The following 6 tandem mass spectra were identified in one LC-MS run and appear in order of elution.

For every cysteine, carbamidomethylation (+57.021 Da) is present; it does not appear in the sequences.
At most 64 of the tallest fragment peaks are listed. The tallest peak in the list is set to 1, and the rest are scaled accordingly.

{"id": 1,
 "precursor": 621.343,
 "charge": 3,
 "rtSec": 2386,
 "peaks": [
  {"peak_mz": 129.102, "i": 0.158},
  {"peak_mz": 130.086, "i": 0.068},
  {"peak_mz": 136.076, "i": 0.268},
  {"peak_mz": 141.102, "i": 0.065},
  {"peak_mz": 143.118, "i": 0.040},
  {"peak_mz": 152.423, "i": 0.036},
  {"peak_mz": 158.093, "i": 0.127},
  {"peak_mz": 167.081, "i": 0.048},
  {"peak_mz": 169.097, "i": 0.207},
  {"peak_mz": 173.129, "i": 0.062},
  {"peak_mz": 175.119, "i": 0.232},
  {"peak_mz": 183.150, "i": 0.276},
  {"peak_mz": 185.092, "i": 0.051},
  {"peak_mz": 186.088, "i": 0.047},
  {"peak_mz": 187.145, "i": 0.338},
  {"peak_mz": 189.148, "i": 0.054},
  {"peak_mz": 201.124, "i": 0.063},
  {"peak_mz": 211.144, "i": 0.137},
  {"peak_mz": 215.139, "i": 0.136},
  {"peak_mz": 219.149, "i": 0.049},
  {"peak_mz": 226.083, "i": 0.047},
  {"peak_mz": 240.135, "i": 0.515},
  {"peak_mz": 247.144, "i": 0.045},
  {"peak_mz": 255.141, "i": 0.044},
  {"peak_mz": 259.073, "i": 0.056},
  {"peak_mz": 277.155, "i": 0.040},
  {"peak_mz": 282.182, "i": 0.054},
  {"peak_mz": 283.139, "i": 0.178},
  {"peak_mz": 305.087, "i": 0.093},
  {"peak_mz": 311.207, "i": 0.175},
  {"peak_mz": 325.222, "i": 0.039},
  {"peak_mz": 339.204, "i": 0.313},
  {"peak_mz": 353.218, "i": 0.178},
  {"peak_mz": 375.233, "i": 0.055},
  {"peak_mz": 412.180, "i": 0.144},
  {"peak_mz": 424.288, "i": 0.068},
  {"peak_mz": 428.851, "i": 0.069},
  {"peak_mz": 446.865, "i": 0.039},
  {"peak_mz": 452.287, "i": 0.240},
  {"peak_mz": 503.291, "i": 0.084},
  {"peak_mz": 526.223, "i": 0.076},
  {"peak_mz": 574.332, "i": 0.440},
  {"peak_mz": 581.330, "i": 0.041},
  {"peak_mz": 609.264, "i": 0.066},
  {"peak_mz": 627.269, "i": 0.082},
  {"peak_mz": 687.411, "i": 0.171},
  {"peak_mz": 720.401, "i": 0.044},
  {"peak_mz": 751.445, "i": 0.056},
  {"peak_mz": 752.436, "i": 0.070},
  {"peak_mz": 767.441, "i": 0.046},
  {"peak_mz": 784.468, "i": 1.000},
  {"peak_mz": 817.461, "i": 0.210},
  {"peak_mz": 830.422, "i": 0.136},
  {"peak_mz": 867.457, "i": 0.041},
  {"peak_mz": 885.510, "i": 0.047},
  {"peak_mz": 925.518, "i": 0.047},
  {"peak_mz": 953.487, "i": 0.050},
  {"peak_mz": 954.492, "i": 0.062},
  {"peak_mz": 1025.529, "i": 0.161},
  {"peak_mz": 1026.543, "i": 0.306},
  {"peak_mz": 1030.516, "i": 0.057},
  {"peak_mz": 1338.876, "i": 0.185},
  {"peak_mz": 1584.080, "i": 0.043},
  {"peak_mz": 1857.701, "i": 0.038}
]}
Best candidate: IPAAVPGQENTPIAQSIR
Assignment confidence: 99%
Cleavages seen: 11 of 17; Protein match: FAR1 domain-containing protein (SMACR_02129, A0A8S8ZYL8)
Ions assigned:
158.093 y1-NH3+
175.119 y1+
183.150 a2+
211.144 b2+
240.135 internal-PAA
282.182 b3+
283.139 internal-PGQ
325.222 a4+
339.204 internal-PAAV
353.218 b4+
375.233 y3+
412.180 internal-PGQE
452.287 b5+
503.291 y4+
526.223 internal-PGQEN
574.332 y5+
627.269 internal-PGQENT
687.411 y6+
767.441 y7-NH3+
784.468 y7+
885.510 y8+

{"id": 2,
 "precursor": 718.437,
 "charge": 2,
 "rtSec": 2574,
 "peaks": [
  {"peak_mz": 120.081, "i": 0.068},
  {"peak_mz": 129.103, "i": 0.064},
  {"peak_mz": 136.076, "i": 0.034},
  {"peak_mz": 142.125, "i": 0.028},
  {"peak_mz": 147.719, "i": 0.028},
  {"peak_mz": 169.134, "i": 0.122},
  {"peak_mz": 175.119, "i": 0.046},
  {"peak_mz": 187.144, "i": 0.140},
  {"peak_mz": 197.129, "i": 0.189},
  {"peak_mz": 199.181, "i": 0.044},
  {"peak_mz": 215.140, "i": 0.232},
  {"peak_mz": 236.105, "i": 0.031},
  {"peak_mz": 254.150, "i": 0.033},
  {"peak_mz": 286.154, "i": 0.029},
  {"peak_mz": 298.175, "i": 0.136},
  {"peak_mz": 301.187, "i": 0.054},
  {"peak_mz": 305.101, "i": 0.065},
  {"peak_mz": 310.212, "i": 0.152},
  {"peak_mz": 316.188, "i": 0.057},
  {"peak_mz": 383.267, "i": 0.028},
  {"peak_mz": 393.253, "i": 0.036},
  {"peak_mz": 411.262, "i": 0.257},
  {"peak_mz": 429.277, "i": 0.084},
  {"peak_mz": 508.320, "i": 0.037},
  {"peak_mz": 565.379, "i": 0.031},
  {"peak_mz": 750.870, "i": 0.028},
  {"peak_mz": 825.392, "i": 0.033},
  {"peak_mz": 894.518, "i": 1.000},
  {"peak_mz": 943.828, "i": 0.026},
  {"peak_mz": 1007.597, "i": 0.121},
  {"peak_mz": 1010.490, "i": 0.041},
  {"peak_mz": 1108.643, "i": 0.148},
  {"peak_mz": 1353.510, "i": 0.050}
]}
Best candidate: ITLTLPVVTHSVR
Assignment confidence: 90%
Cleavages seen: 5 of 12; Protein match: 6-phosphogluconolactonase (SMACR_00174, A0A8S8ZIU3)
Ions assigned:
175.119 y1+
187.144 a2+
197.129 b2-H2O+
215.140 b2+
298.175 internal-TLT-H2O
310.212 b3-H2O+
316.188 internal-TLT
411.262 b4-H2O+
429.277 b4+
894.518 y8+
1007.597 y9+
1108.643 y10+

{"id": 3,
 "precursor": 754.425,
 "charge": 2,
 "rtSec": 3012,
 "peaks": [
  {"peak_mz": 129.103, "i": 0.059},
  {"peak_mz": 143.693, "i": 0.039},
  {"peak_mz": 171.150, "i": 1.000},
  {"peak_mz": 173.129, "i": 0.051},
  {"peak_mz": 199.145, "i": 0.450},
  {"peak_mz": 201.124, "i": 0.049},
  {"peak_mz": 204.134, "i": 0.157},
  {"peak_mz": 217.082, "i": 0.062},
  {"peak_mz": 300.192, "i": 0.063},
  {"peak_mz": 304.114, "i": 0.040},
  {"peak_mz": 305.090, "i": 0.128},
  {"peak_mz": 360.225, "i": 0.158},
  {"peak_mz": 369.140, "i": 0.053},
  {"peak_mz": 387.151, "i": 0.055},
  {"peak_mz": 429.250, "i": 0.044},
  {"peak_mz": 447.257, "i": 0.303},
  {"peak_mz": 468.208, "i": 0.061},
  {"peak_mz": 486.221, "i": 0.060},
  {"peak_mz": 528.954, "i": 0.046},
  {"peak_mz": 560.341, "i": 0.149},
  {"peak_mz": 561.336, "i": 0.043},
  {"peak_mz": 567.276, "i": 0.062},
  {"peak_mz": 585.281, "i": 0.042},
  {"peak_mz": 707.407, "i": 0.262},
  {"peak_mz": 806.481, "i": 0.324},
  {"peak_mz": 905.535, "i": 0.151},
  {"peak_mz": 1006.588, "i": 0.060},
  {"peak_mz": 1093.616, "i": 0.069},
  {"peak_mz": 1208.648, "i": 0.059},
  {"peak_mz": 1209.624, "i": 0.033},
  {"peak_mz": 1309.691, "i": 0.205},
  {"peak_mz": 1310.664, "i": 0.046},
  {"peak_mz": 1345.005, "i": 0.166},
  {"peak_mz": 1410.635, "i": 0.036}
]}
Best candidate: VVTDSTVVFISGVGK
Assignment confidence: 99%
Cleavages seen: 11 of 14; Protein match: NAD(P)-binding protein (SMACR_12125, A0A8S9A100)
Ions assigned:
129.103 y1-H2O+
171.150 a2+
173.129 internal-VT-CO
199.145 b2+
201.124 internal-VT
204.134 y2+
217.082 internal-TD
300.192 b3+
304.114 internal-TDS
360.225 y4+
429.250 y5-H2O+
447.257 y5+
560.341 y6+
585.281 b6-H2O+
707.407 y7+
806.481 y8+
905.535 y9+
1006.588 y10+
1093.616 y11+
1208.648 y12+
1309.691 y13+

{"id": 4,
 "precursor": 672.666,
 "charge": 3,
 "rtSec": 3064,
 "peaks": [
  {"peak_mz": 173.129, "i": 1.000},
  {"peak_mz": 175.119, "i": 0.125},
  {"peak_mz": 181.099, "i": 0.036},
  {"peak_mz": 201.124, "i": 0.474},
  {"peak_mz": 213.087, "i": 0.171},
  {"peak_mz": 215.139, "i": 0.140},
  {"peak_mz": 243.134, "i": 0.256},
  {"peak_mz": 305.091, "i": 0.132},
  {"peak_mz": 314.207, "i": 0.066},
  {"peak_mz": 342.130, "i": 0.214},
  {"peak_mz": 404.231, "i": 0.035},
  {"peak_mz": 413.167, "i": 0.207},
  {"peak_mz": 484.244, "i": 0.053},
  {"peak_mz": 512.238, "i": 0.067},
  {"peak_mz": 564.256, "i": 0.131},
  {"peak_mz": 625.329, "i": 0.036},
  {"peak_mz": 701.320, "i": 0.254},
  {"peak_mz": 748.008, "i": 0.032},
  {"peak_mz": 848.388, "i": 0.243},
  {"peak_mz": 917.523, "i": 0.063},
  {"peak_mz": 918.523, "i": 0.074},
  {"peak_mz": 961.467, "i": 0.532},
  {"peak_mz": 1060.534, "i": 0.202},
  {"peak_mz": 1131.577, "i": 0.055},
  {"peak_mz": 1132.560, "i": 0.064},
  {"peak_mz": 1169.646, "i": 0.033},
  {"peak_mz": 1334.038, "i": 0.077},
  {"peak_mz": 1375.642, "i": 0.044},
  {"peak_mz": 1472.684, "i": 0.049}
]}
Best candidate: SLLETPDEAVLFHCTAGR
Assignment confidence: 99%
Cleavages seen: 12 of 17; Protein match: Tyrosine specific protein phosphatases domain-containing protein (SMACR_02700, A0A8S9A808)
Ions assigned:
173.129 a2+
175.119 y1+
201.124 b2+
213.087 internal-PD
215.139 internal-LE-CO
243.134 internal-LE
314.207 b3+
342.130 internal-PDE
404.231 y4+
413.167 internal-PDEA
512.238 internal-PDEAV
564.256 y5+
701.320 y6+
848.388 y7+
961.467 y8+
1060.534 y9+
1131.577 y10+
1375.642 y12+
1472.684 y13+

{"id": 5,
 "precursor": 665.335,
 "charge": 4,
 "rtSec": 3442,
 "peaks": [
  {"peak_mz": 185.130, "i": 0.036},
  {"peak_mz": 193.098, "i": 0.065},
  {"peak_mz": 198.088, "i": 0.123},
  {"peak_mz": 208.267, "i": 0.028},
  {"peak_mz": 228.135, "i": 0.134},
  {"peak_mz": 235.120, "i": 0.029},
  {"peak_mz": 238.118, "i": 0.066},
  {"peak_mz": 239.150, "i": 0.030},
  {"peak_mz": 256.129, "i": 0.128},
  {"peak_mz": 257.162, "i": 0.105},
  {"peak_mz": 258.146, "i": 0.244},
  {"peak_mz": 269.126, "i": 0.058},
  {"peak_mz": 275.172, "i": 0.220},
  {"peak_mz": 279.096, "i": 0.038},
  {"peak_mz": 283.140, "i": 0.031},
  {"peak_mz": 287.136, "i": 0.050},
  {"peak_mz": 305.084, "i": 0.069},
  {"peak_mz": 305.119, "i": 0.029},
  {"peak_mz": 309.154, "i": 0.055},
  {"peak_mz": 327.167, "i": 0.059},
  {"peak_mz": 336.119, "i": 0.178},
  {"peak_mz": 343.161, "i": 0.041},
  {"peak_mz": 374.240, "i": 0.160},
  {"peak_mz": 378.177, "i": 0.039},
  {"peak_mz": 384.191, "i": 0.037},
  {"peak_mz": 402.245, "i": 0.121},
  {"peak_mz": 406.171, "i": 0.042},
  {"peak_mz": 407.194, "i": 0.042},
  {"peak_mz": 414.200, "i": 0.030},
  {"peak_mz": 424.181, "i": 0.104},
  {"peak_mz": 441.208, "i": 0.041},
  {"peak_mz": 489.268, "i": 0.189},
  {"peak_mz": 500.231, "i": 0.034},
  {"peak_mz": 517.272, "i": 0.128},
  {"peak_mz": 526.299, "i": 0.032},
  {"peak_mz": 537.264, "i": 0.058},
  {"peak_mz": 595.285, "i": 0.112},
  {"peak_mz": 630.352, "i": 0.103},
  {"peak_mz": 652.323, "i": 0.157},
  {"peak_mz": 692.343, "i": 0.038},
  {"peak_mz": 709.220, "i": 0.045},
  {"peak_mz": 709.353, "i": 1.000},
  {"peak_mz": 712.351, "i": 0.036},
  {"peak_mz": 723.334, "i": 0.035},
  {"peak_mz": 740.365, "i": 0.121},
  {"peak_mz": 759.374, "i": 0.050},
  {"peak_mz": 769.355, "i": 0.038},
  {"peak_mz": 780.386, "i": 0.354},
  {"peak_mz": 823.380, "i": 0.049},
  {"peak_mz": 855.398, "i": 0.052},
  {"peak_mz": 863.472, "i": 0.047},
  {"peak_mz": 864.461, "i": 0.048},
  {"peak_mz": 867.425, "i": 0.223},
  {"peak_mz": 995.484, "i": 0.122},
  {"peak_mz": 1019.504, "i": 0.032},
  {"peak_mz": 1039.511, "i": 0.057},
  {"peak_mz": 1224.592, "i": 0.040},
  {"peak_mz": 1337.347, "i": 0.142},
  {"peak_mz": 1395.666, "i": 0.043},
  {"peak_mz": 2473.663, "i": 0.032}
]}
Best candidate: GPTANIDAIVGHEGFLAGASAGYDVQK
Assignment confidence: 99%
Cleavages seen: 13 of 26; Protein match: Mitochondrial outer membrane protein porin (SMACR_05582, A0A8S8ZFN7)
Ions assigned:
185.130 internal-AI
228.135 a3+
238.118 b3-H2O+
256.129 b3+
257.162 y2-H2O+
258.146 y2-NH3+
269.126 internal-TAN-H2O
275.172 y2+
279.096 internal-YD
287.136 internal-TAN
309.154 b4-H2O+
327.167 b4+
336.119 internal-GYD
343.161 internal-NID
374.240 y3+
384.191 internal-PTAN
414.200 internal-ANID
424.181 b5-NH3+
441.208 b5+
489.268 y4+
537.264 b6-NH3+
652.323 y5+
692.343 y14++
709.353 y6+
723.334 b8-NH3+
740.365 b8+
780.386 y7+
867.425 y8+
995.484 y10+

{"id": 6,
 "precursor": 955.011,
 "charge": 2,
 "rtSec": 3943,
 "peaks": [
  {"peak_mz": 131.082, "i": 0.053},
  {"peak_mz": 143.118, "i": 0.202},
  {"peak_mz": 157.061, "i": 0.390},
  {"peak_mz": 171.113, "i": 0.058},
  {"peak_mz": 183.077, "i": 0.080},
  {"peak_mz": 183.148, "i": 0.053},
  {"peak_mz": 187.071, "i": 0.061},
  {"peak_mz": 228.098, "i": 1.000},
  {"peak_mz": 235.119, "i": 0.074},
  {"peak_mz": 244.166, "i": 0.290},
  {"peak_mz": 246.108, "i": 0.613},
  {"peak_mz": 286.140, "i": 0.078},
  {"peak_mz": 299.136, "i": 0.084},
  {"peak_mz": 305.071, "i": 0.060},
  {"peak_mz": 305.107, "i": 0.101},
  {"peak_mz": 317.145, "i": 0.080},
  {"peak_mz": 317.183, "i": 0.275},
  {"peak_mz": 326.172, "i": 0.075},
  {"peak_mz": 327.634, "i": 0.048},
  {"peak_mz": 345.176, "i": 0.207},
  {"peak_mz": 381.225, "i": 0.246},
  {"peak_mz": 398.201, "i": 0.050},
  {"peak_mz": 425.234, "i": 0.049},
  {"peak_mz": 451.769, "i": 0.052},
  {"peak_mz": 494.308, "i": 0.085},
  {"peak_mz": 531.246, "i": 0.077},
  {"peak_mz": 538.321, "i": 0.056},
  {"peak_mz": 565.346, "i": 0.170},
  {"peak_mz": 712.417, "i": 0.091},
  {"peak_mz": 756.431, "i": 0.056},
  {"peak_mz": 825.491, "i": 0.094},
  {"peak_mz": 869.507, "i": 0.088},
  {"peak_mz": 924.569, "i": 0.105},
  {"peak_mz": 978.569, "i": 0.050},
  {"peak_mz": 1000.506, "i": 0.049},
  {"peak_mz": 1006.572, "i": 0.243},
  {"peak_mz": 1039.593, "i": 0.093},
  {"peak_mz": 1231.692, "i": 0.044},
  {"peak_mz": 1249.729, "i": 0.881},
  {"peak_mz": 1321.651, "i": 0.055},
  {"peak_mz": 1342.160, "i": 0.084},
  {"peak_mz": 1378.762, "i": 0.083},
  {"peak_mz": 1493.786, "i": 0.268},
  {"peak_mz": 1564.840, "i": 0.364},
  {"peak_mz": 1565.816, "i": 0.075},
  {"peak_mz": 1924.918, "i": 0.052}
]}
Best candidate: SSAVADEPIDVLFALHPK
Assignment confidence: 99%
Cleavages seen: 13 of 17; Protein match: DJ-1/PfpI domain-containing protein (SMACR_00892, A0A8S8ZPG9)
Ions assigned:
143.118 internal-AV-CO
157.061 b2-H2O+
171.113 internal-AV
187.071 internal-AD
228.098 b3-H2O+
235.119 internal-HP
244.166 y2+
246.108 b3+
286.140 internal-VAD
317.183 a4+
326.172 internal-PID
345.176 b4+
381.225 y3+
398.201 b5-H2O+
494.308 y4+
531.246 b6+
538.321 internal-PIDVL
565.346 y5+
712.417 y6+
825.491 y7+
924.569 y8+
1039.593 y9+
1249.729 y11+
1378.762 y12+
1493.786 y13+
1564.840 y14+

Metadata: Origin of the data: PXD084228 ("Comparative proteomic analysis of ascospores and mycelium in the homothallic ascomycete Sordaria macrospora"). The sample was obtained from Sordaria macrospora. The study compares the proteomes of wild-type Sordaria macrospora sexual spores (ascospores) and vegetative mycelium to understand spore stress resistance. Three biological replicates per stage were analysed by label-free quantitative LC-MS after gel fractionation of each sample. Sample conditions: genotype: wild type; medium: SWG medium. The proteins had been digested by trypsin. Spectra were acquired by HCD fragmentation; the instrument was Q Exactive HF.